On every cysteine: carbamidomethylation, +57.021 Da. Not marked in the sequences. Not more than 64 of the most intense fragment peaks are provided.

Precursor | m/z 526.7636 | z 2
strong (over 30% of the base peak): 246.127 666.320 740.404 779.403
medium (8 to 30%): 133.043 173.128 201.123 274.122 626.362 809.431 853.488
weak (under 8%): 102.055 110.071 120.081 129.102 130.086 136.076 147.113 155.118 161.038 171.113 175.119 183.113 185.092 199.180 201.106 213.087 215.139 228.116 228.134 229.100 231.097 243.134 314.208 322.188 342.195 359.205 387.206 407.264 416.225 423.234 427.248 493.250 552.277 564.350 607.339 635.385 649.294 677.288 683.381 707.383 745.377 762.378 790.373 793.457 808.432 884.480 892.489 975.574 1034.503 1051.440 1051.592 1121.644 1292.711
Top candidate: CIINETFR
Posterior probability: 99%
Could also be: -
Error: +0.6 ppm
Share of listed intensity explained: 57%
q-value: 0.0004
Marked peaks: 779.403 [y6], 246.127 [a2], 666.320 [y5], 274.122 [b2], 133.043 [a1], 175.119 [y1], 892.489 [y7], 423.234 [y3], 552.277 [y4], 120.081 [imm F], 762.378 [y6-NH3], 649.294 [y5-NH3], 102.055 [imm E], 387.206 [b3], 231.097 [internal-ET], 213.087 [internal-ET-H2O], 228.134 [internal-IN], 322.188 [y2]

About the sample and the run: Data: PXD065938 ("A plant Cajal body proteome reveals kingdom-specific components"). Source organism: Nicotiana benthamiana. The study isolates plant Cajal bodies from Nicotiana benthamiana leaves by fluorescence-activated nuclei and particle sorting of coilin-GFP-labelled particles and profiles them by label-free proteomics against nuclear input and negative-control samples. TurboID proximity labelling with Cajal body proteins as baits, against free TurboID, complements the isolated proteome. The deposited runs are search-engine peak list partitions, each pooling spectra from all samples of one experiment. Digested with trypsin. Fragment peaks have been charge-reduced to 1+ wherever their charge could be determined.